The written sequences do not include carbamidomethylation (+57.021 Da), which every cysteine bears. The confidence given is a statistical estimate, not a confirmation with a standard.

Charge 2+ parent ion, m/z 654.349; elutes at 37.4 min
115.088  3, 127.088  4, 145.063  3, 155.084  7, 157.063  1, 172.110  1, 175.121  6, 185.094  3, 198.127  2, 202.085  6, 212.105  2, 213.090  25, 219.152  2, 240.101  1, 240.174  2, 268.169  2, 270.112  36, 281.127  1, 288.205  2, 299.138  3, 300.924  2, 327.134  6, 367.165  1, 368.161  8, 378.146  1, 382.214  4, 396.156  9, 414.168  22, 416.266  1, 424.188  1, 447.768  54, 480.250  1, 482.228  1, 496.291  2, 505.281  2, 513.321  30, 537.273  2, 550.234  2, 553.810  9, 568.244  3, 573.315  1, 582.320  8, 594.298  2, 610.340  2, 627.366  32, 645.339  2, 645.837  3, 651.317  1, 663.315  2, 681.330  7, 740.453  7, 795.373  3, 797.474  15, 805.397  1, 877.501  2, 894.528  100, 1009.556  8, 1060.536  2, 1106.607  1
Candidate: SGGPDPGINPQLR, very high
Chemical formula: C55H90N18O19
Bonds covered: 11 of 12
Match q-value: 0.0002
Measured neutral mass: 1306.683 Da
Peak annotations: 127.088 [int(GP-28)] | 145.063 [b2] | 155.084 [int(GP)] | 175.121 [y1] | 185.094 [int(PD-28)] | 202.085 [b3] | 212.105 [int(NP)] | 213.090 [int(PD)] | 268.169 [int(PGI)] | 270.112 [int(GPD)] | 281.127 [b4-18] | 288.205 [y2] | 299.138 [b4] | 327.134 [int(GGPD)] | 367.165 [int(GPDP)] | 382.214 [int(PGIN)] | 396.156 [b5-18] | 414.168 [b5] | 416.266 [y3] | 447.768 [y8^2] | 480.250 [int(PDPGI)] | 496.291 [y4-17] | 505.281 [y9^2] | 513.321 [y4] | 550.234 [b7-18] | 553.810 [y10^2] | 568.244 [b7] | 573.315 [y11-18^2] | 582.320 [y11^2] | 594.298 [int(PDPGIN)] | 610.340 [y5-17] | 627.366 [y5] | 645.339 [parent-18^2] | 645.837 [parent-17^2] | 663.315 [b8-18] | 681.330 [b8] | 740.453 [y6] | 795.373 [b9] | 797.474 [y7] | 877.501 [y8-17] | 894.528 [y8] | 1009.556 [y9] | 1106.607 [y10]

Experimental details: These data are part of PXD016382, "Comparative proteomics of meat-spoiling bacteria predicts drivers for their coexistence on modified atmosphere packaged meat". Sample details: material: bacterial cells; medium: meat simulation medium; time: exponential growth phase. The proteins were cleaved with trypsin. Acquired on Q Exactive HF-X with HCD.